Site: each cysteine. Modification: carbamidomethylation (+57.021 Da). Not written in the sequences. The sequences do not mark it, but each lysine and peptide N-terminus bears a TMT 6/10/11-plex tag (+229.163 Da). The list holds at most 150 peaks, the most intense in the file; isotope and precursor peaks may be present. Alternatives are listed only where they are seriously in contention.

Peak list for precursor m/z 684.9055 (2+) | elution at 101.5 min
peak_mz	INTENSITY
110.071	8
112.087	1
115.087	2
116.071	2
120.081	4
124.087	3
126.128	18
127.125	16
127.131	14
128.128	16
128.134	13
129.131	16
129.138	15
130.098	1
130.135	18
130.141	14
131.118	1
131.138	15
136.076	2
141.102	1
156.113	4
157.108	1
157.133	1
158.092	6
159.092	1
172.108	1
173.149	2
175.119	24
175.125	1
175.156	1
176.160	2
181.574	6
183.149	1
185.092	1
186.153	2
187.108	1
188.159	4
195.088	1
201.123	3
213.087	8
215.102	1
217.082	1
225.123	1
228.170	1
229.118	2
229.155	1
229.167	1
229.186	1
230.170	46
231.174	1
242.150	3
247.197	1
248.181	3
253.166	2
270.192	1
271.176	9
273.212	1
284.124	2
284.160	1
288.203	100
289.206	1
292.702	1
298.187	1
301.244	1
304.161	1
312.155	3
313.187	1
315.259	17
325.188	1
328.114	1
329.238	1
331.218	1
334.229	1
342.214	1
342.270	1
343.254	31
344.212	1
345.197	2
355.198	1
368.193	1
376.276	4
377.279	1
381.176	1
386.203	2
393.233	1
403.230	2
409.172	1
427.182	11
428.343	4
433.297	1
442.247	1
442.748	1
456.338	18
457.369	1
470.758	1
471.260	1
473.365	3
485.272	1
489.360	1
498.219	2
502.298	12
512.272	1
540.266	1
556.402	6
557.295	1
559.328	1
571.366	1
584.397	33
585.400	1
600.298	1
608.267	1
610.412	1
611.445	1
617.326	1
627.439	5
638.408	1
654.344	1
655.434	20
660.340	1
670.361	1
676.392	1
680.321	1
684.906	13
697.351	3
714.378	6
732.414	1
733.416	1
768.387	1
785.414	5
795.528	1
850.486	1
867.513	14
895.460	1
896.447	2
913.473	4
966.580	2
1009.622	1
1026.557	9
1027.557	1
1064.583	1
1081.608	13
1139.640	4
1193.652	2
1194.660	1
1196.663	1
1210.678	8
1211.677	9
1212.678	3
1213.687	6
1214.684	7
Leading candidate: LLQAPDVDLR
Est. probability: 99%
Formula: C58[13C]4H106N15[15N]O18 | Calculated mass: 1367.7976 Da | Explained intensity: 81% | Bond coverage: 9 of 9 | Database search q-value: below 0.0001 | Protein match: VPS10 domain-containing receptor SorCS3 (Sorcs3, Q8VI51) | Residues: 523-532 | Taxon: Mus musculus | Neutral mass: 1367.796 Da | Order not fixed by the main ion series: none
Fragment matches:
  175.119 y1
  288.203 y2
  403.230 y3
  502.298 y4
  617.326 y5
  714.378 y6
  785.414 y7
  913.473 y8
  1026.557 y9
  343.254 b1
  456.338 b2
  584.397 b3
  655.434 b4
  867.513 b6
  966.580 b7
  1081.608 b8
  157.108 y1-H2O
  158.092 y1-NH3
  270.192 y2-H2O
  271.176 y2-NH3
  386.203 y3-NH3
  485.272 y4-NH3
  600.298 y5-NH3
  697.351 y6-NH3
  768.387 y7-NH3
  895.460 y8-H2O
  896.447 y8-NH3
  638.408 b4-NH3
  850.486 b6-NH3
  1064.583 b8-NH3
  315.259 a1
  428.343 a2
  556.402 a3
  627.439 a4
  676.392 p-NH3 2+
  684.906 p 2+
  185.092 internal-PD-CO
  187.108 internal-DV-CO
  201.123 internal-DL-CO
  213.087 internal-PD
  215.102 internal-DV
  229.118 internal-DL
  242.150 internal-LQ
  284.124 internal-APD
  312.155 internal-PDV
  313.187 internal-LQA
  427.182 internal-PDVD
  540.266 internal-PDVDL
  112.087 imm(R-NH3)
  230.170 cleaved tag
  126.128 reporter ion
  127.125 reporter ion
  127.131 reporter ion
  128.128 reporter ion
  128.134 reporter ion
  129.131 reporter ion
  129.138 reporter ion
  130.135 reporter ion
  130.141 reporter ion
  131.138 reporter ion
  231.174 cleaved tag M+1
  289.206 y2 M+1
  585.400 b3 M+1
  1027.557 y9 M+1

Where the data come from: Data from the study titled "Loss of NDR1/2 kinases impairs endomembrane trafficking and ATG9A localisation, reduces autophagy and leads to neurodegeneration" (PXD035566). Species sampled: Mus musculus. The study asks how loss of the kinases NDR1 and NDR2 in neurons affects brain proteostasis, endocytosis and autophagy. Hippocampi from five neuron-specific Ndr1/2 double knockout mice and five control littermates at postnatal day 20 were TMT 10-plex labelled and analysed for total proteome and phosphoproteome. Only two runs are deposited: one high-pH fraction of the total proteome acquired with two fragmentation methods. Sample details: strain: C57BL/6J background; material: hippocampus; time: postnatal day 20; extract: total proteome (phospho-enrichment flow-through), high-pH reversed-phase fraction; tmt mix: 5 control and 5 Ndr1/2 double knockout hippocampi; fraction: high-pH fraction 4. Protease for the digest: trypsin. Mass spectrometer: Orbitrap Eclipse. Fragmentation method: HCD.